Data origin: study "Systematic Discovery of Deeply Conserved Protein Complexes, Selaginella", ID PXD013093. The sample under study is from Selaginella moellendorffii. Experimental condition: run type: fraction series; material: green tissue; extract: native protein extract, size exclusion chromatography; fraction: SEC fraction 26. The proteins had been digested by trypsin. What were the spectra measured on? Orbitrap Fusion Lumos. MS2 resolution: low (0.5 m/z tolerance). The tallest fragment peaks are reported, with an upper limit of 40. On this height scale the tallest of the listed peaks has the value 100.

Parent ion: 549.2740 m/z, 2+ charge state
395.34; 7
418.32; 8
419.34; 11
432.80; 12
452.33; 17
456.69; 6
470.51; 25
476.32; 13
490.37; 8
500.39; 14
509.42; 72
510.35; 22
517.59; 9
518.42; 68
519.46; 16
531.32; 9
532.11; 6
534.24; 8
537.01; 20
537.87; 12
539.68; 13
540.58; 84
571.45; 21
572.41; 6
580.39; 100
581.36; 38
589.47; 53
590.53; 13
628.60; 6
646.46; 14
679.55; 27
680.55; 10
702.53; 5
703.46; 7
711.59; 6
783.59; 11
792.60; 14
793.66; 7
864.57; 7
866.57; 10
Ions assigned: 395.34: y3 +YGR | 452.33: y4 +G | 509.42: y5 +G | 580.39: y6 +A | 679.55: y7 +V | 792.60: y8 +L | 470.51: y9++ +M(ox) | 419.34: b4 | 518.42: b5 +V | 589.47: b6 +A | 646.46: b7 +G | 703.46: b8 +G | 866.57: b9 +Y | 500.39: b5-H2O | 571.45: b6-H2O | 628.60: b7-H2O | 490.37: a5 | 540.58: precursor-H2O++ | 510.35: y5 M+1 | 519.46: b5 M+1 | 572.41: b6-H2O M+1 | 581.36: y6 M+1 | 590.53: b6 M+1 | 680.55: y7 M+1 | 793.66: y8 M+1
Peptide candidates:
1. GTM(ox)LVAGGYGR - 99%
Mods: oxidation on M3
Theoretical neutral mass: 1096.5335 Da
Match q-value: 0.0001
Precursor neutral mass: 1096.533 Da